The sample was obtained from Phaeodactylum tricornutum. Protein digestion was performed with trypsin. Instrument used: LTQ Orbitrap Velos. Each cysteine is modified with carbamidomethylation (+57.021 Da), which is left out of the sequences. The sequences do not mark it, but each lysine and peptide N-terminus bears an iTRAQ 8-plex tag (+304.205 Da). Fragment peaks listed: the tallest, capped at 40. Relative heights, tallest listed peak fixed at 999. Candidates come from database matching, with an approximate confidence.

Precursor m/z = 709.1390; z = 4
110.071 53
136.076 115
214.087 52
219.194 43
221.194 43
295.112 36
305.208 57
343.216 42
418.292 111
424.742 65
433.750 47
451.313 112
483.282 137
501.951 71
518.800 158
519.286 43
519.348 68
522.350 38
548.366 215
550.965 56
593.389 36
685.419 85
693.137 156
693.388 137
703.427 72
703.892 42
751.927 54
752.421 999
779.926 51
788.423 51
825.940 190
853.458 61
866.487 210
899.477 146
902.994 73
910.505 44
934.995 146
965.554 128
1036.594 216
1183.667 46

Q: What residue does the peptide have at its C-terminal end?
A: K, that is, lysine.

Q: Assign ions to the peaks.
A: [(451.313, "y1"), (522.350, "y2"), (593.389, "y3"), (703.892, "y11^2"), (752.421, "y12^2"), (501.951, "y12^3"), (825.940, "y13^2"), (550.965, "y13^3"), (899.477, "y14^2"), (934.995, "y15^2"), (418.292, "b1"), (519.348, "b2"), (703.427, "b4"), (866.487, "b5"), (965.554, "b6"), (1036.594, "b7"), (1183.667, "b8"), (902.994, "y15-64^2"), (685.419, "b4-18"), (693.137, "prec-64^4"), (295.112, "internal FM(ox)"), (136.076, "immonium Y"), (693.388, "prec-64^4 isotope")]

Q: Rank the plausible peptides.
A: ITPSYVAFM(ox)PSGERLVGDAAK, very high

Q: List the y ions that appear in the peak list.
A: y1, y2, y3, y11, y12, y13, y14 and y15.

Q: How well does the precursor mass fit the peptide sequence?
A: The computed m/z is 709.1399; the error is therefore -1.3 ppm.